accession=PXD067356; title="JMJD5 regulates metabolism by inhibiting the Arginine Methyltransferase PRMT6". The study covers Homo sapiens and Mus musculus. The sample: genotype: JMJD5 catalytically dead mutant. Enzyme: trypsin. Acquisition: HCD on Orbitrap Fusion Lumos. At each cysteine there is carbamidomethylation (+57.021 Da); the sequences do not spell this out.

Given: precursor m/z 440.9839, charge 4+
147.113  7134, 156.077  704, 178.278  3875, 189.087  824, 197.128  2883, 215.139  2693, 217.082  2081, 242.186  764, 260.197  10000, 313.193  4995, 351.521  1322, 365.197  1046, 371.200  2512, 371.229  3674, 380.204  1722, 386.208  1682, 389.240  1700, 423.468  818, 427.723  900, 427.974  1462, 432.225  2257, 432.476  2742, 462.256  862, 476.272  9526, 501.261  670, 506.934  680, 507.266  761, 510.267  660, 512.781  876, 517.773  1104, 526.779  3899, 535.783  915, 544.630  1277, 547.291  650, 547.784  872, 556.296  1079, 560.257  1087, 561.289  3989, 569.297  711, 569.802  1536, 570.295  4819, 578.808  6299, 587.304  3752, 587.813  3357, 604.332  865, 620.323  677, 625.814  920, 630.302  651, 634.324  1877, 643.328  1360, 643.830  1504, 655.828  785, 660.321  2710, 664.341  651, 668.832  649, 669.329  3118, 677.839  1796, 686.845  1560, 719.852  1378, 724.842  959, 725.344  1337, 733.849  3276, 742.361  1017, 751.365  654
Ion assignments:
260.197	y2
476.272	y4
147.113	y1
570.295	b9-18^2+
526.779	b8-18^2+
587.304	y5-17
371.229	y3-18
215.139	a2
217.082	int(ES)
634.324	b10-18^2+
677.839	b11-18^2+
389.240	y3
686.845	b11^2+
643.830	b10^2+ isotope
643.328	b10^2+
544.630	y13^3+
742.361	b12-18^2+
535.783	b8^2+
604.332	y5
462.256	b7-18^2+
189.087	int(ES-28)
242.186	y2-18
507.266	y12^3+ isotope
506.934	y12^3+
510.267	b4-18
751.365	b12^2+
Best hit: ELERKREESQSEIK, secure, 99%
Modifications: none; Chemical formula: C72H125N23O28; Calculated monoisotopic mass: 1759.9064 Da; Precursor mass error: +0.0 ppm; Explained intensity: 49%; Bond coverage: 8 of 13; Taxon: Homo sapiens; Observed mass: 1759.906 Da; Order taken from the database: E3-E8